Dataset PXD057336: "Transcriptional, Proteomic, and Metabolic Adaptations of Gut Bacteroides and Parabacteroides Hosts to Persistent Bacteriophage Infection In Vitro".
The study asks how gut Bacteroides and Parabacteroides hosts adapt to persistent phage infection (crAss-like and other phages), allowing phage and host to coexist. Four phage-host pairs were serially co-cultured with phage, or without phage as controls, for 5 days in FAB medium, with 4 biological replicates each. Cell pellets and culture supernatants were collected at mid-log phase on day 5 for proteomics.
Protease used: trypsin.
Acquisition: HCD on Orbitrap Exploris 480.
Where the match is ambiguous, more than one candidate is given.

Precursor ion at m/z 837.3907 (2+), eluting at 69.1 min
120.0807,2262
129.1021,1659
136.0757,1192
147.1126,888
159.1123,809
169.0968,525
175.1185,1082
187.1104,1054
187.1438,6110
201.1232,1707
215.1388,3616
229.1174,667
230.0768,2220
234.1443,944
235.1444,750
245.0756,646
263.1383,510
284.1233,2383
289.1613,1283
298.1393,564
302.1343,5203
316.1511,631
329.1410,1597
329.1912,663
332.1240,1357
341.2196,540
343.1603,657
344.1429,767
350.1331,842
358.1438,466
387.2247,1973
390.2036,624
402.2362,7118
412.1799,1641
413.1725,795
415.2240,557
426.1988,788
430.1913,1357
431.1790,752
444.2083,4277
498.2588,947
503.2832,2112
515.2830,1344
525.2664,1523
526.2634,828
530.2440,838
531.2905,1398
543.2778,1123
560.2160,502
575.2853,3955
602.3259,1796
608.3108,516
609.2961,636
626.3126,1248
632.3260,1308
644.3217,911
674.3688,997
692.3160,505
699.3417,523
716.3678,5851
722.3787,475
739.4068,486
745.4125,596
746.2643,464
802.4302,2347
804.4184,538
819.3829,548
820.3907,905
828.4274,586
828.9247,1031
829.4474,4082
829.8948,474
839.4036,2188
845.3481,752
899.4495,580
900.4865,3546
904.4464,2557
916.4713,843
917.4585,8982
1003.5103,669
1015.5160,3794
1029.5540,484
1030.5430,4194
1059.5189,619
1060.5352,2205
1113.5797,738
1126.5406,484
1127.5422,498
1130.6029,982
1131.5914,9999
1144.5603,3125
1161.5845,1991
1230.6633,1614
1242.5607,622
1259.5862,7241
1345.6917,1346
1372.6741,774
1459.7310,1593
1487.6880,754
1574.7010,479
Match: DSFYTGVTEGNIGSAR
Confidence in the match: 90%
Chemical formula: C71H108N20O27; Theoretical neutral mass: 1672.7693 Da; Explained intensity: 13%; Bond coverage: 7 of 15; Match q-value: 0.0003; Precursor neutral mass: 1672.767 Da
Peak labels:
mz,ion
175.1185,y1
390.2036,y4
904.4464,y9
1003.5103,y10
1060.5352,y11
1161.5845,y12
350.1331,b3
444.2083,y9-NH3++
1144.5603,y12-NH3
332.1240,b3-H2O
120.0807,immonium F
136.0757,immonium Y
Looks chimeric with: VSDIDEDAINAEINR [z=2] - y2 289.1613, b3 302.1343, b5 530.2440, y4 531.2905, y5 602.3259, y6 716.3678, y7 829.4474, b8 845.3481, y8 900.4865, y9 1015.5160, y11 1259.5862, y12 1372.6741, y13 1487.6880